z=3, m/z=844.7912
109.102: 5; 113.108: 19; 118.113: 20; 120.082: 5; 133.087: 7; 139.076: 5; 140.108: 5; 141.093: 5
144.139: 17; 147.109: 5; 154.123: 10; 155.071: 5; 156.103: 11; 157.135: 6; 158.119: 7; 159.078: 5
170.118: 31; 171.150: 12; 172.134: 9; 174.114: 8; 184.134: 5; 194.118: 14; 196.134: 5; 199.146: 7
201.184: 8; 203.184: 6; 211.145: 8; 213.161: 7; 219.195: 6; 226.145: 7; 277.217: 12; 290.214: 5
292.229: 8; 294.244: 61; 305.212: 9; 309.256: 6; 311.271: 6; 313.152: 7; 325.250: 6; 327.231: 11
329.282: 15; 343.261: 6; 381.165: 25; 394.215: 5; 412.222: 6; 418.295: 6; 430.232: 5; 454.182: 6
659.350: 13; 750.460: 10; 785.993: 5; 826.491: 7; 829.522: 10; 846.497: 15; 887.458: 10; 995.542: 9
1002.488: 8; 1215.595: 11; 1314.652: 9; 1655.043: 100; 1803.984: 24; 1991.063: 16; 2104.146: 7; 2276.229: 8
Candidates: {"(+42.01)-AAGAGTAGPASGPGVVRDPAASQPRK(+144.10)": "tentative"}
Neutral mass: 2531.352 Da
Identified fragments:
m/z 313.152: b4
m/z 887.458: b21 2+
m/z 1991.063: y19

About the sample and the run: Sample organism: Homo sapiens. The sample: material: wound scraping; clinical group: neuropathic diabetic foot ulcer. Protein cleavage by trypsin. The mass spectrometer used for acquisition was Q Exactive. Charge deconvolution was applied to those fragments whose charge was readable.